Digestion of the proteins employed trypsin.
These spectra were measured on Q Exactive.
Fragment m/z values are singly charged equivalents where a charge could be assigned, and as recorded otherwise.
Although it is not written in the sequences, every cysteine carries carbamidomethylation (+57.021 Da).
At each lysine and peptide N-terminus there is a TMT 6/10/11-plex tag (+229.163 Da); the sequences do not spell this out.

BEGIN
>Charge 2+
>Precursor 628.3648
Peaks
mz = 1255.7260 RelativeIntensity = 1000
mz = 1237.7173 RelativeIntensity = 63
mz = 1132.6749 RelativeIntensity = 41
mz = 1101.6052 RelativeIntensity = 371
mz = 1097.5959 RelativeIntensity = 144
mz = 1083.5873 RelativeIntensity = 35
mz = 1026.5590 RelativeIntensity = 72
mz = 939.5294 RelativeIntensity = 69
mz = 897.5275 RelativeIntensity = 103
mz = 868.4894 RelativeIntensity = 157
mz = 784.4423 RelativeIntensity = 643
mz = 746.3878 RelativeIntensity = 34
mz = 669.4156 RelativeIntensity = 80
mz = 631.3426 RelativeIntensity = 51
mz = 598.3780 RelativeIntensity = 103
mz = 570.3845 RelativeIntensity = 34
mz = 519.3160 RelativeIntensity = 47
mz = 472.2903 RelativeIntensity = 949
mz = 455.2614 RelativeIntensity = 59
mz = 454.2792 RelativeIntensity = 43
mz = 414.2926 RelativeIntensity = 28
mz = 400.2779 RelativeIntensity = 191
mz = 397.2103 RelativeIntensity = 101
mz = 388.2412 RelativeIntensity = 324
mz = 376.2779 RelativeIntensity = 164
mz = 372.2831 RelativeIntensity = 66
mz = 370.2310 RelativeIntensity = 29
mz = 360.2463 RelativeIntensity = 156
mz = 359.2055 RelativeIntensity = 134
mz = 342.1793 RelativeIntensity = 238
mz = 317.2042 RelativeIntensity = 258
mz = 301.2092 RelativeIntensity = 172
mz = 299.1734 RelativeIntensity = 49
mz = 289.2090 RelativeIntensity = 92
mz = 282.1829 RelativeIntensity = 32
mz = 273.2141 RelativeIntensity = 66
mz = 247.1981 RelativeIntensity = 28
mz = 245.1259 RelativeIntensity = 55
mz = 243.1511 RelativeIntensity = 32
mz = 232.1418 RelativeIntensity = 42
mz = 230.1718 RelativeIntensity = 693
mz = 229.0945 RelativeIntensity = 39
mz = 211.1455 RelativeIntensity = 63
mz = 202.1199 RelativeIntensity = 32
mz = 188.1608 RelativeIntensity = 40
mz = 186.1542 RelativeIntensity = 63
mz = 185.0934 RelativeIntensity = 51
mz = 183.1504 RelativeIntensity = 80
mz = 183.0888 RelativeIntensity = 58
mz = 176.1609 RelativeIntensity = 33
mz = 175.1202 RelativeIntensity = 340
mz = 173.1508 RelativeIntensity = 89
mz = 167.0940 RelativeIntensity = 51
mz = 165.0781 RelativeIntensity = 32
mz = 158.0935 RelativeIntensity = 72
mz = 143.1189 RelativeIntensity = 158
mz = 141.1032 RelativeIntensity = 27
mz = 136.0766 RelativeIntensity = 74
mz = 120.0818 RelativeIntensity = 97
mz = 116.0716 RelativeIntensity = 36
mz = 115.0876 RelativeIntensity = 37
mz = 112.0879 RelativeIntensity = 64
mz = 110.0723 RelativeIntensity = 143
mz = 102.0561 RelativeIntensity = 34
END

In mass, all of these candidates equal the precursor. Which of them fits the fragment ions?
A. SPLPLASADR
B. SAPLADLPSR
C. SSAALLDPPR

Selected: B, SAPLADLPSR. b and y ions with a match: 3 for A, 11 for B and 4 for C.

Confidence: almost certain
Annotation:
112.0879 imm. R-NH3
158.0935 y1-NH3
175.1202 y1
183.1504 internal-PL-CO
185.0934 internal-PS
211.1455 internal-PL
230.1718 tag ion
245.1259 y2-NH3
282.1829 internal-APL
289.2090 a1
317.2042 b1
342.1793 y3-NH3
359.2055 y3
360.2463 a2
370.2310 b2-H2O
388.2412 b2
397.2103 internal-PLAD
454.2792 y4-H2O
455.2614 y4-NH3
472.2903 y4
570.3845 a4
598.3780 b4
669.4156 b5
784.4423 b6
868.4894 y8
897.5275 b7
939.5294 y9
1255.7260 parent